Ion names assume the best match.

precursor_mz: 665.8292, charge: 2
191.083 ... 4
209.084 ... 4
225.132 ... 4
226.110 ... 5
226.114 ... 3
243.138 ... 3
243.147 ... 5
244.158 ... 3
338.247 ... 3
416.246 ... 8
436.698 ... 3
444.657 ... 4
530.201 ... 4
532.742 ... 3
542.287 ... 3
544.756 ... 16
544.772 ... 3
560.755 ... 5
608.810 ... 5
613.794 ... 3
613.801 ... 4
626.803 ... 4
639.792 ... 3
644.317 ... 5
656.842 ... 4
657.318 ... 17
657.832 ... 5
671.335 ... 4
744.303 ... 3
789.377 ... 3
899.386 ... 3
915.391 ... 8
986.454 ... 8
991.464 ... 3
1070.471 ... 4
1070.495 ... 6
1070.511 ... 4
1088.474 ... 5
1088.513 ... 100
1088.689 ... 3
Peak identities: 1088.513 y10, 657.318 precursor-NH3(2+), 544.756 y10(2+), 986.454 b9, 915.391 b8, 416.246 y4, 1070.495 y10-H2O, 243.147 b2, 608.810 y11(2+), 225.132 b2-H2O, 671.335 b6, 542.287 b5, 991.464 y9, 789.377 y7, 436.698 y8-H2O(2+)
Best match: NKPTTEEDAPTK (0.99)
Formula: C55H91N15O23 | Calculated monoisotopic mass: 1329.6412 Da | Share of listed intensity explained: 68% | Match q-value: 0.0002 | From protein: DUF4013 domain-containing protein (NEF87_002429, A0ABY6HUC1)

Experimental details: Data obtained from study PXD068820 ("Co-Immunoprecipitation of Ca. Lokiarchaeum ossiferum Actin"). Sample from Candidatus Lokiarchaeum ossiferum. Sample conditions: material: formaldehyde-crosslinked cell lysate; treatment: IgG beads (control); extract: immunoprecipitation, on-bead digest. Proteins were digested with trypsin. Instrument | timsTOF HT.